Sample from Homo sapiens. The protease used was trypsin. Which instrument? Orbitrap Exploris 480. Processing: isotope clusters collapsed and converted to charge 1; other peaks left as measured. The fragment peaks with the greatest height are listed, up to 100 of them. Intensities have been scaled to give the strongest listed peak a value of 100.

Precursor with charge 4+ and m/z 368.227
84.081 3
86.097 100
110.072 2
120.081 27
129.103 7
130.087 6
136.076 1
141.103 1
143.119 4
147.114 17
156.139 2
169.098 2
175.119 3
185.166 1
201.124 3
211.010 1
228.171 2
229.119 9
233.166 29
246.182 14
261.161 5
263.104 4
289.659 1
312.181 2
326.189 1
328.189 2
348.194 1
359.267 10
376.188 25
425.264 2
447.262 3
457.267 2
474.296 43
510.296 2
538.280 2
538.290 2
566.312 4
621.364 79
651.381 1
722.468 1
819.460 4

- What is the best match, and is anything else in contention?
  - RFPHLPALLLHR | 99%

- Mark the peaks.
  L/I immonium (86.097); H immonium (110.072); F immonium (120.081); y(1) (175.119); y(4)-NH3^2+ (261.161); y(2) (312.181); b(5)^2+ (326.189); y(3) (425.264); a(4) (510.296); b(4) (538.290); b(5) (651.381); y(6) (722.468); b(7) (819.460)

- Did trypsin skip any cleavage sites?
  1 left uncut: after R1.

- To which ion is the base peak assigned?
  The peak at m/z 86.097 is assigned to L/I immonium, which represents the immonium ion of leucine or isoleucine.

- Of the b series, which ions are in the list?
  b4, b5 and b7.